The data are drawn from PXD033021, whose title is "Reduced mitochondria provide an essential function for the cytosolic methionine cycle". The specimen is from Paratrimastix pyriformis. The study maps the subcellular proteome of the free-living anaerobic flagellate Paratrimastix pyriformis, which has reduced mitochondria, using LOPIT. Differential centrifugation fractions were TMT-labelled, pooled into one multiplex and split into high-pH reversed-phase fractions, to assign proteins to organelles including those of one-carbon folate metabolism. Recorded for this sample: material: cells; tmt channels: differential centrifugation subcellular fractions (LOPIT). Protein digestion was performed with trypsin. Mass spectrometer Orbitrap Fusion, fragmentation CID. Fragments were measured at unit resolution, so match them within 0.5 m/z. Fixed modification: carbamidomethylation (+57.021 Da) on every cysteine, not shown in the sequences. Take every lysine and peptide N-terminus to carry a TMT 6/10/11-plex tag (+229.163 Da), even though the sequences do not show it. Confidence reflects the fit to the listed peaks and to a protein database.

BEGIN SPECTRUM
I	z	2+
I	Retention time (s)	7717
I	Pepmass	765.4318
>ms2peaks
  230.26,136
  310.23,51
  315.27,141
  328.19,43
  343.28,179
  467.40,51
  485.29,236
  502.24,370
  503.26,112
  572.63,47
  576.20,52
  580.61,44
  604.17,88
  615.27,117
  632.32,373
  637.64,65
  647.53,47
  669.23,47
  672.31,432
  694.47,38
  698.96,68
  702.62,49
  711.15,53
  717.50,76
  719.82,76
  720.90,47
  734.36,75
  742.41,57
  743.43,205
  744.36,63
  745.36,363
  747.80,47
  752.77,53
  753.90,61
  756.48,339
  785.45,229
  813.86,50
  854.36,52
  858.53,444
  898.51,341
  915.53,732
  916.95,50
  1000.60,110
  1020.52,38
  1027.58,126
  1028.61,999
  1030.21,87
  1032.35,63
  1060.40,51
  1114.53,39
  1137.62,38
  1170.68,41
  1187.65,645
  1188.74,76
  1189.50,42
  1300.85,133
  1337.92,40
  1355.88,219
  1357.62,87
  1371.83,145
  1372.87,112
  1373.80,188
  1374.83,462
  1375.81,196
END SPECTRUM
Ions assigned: 502.24 -> y4, 615.27 -> y5, 672.31 -> y6, 785.45 -> y7, 898.51 -> y8, 1027.58 -> y9, 1187.65 -> y10, 343.28 -> b1, 503.26 -> b2, 632.32 -> b3, 745.36 -> b4, 858.53 -> b5, 915.53 -> b6, 1028.61 -> b7, 1355.88 -> b10, 485.29 -> b2-H2O, 315.27 -> a1, 717.50 -> a4, 1000.60 -> a7, 756.48 -> p-H2O 2+, 1188.74 -> y10 iso1
Hits: {"ICELLGLPTER": "99%"}
Mods: only the fixed ones | Molecular formula: C64[13C]4H117N16[15N]O20S | Calculated mass: 1528.8486 Da | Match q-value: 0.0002 | Protein's organism: Paratrimastix pyriformis | Measured neutral mass: 1528.849 Da | Order not fixed by the main ion series: P8-E10